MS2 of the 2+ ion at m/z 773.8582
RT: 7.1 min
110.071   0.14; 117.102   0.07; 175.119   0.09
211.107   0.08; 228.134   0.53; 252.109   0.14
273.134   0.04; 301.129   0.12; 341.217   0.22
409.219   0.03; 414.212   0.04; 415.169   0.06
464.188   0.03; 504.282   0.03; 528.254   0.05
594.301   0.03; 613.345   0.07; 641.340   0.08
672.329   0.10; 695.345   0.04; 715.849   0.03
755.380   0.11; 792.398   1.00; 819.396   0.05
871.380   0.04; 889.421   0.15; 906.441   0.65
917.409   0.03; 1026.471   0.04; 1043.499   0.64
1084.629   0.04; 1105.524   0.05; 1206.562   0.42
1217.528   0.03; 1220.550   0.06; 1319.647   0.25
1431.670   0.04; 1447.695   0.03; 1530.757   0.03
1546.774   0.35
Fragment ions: 175.119 is y(1)+ +R, 672.329 is y(6)+, 819.396 is y(7)+ +F, 1105.524 is y(10)+ +SQA, 1220.550 is y(11)+ +D
Top candidate: TPQDSQAFPEAAER
Estimated confidence: 0.90
Monoisotopic mass: 1545.7059 Da
Intensity explained: 6%
Bond coverage: 5 of 13
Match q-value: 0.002
Measured neutral mass: 1545.702 Da
Order not shown by the fragments: T1-Q3, S5-A7, P9-E13

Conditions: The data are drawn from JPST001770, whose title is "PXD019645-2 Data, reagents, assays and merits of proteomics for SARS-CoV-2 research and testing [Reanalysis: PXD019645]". The enzyme used for digestion was trypsin. These spectra were measured on Orbitrap Fusion Lumos.